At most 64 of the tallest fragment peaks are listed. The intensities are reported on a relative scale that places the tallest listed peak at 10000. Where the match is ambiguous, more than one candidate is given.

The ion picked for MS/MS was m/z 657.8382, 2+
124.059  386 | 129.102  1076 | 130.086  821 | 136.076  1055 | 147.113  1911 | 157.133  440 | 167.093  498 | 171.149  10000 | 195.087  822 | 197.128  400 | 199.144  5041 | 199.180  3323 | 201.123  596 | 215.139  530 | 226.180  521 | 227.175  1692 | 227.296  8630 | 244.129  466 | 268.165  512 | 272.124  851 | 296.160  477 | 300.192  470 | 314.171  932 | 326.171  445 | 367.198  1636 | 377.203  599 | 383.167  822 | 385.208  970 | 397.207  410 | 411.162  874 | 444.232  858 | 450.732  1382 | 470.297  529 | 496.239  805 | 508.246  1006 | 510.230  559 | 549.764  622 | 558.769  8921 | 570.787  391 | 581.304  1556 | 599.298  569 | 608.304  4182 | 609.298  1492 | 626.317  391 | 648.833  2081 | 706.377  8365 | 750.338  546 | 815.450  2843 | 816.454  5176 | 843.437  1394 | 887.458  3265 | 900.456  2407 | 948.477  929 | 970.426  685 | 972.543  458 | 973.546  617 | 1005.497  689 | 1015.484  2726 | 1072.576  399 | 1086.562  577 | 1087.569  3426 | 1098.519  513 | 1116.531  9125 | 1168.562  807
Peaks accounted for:
| m/z | ion |
|---|---|
| 147.113 | y1 |
| 367.198 | y3 |
| 496.239 | y4 |
| 706.377 | y6 |
| 843.437 | y7 |
| 900.456 | y8 |
| 450.732 | y8^2 |
| 1015.484 | y9 |
| 508.246 | y9^2 |
| 1116.531 | y10 |
| 558.769 | y10^2 |
| 608.304 | y11^2 |
| 199.144 | b2 |
| 300.192 | b3 |
| 609.298 | b6 |
| 948.477 | b9 |
| 1005.497 | b10 |
| 1168.562 | b11 |
| 129.102 | y1-H2O |
| 130.086 | y1-NH3 |
| 1098.519 | y10-H2O |
| 549.764 | y10-H2O^2 |
| 599.298 | y11-H2O^2 |
| 397.207 | b4-H2O |
| 171.149 | a2 |
| 581.304 | a6 |
| 648.833 | p-H2O^2 |
| 167.093 | internal GH-CO |
| 195.087 | internal GH |
| 201.123 | internal VT |
| 411.162 | internal TDGH |
| 136.076 | immonium Y |
ID: VVTDGHPLEGYK
Reliability: very strong, 99%
Molecular formula: C59H91N15O19
Explained intensity: 64%
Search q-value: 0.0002
Organism: Homo sapiens
Measured neutral mass: 1313.662 Da
Cleavage: one end was not made by the enzyme
Order not shown by the fragments: P7-L8

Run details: Sample species: Homo sapiens. The protein sample was treated with trypsin for digestion. Acquisition details: instrument Orbitrap Exploris 480, fragmentation HCD.